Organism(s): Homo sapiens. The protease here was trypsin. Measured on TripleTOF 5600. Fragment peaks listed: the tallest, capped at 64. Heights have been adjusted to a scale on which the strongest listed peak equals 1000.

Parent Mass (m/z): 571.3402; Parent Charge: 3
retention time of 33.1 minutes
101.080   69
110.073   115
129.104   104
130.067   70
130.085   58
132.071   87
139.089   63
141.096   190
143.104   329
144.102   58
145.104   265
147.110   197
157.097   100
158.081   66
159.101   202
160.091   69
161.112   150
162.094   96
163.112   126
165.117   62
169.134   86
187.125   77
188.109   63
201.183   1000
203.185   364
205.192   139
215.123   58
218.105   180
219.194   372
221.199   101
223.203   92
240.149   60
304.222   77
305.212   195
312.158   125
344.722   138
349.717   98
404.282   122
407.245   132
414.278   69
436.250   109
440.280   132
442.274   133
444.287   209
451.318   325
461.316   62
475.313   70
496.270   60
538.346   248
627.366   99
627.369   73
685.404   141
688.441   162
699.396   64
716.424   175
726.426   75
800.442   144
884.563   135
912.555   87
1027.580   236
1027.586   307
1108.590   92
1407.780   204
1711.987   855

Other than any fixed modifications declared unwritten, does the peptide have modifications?
Yes, report an iTRAQ 8-plex tag on the N-terminus and an iTRAQ 8-plex tag on K10.

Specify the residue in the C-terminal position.
Lysine (K).

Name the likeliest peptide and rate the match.
(+304.21)-RPSAPVDFSK(+304.21) - highly likely

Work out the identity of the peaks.
p+ at 1711.99; y1+ at 451.32; b7+ at 1027.59; y2+ at 538.35; cleaved tag at 305.21; b4+ at 716.42; a4+ at 688.44; y4+ at 800.44; a6+ at 884.56; b5++ at 407.25; b4-H2O++ at 349.72; b6+ at 912.56; b4-NH3+ at 699.40; b1+ at 461.32

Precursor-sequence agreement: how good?
Theoretical m/z = 571.3366, thus error = +6.4 ppm.

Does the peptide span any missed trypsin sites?
None were missed.

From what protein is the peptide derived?
LRP chaperone MESD (MESD, Q14696), residues 86 to 95.

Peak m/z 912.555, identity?
The annotation at m/z 912.555 is b6+, which stands for the first 6 residues (RPSAPV), charge 1+.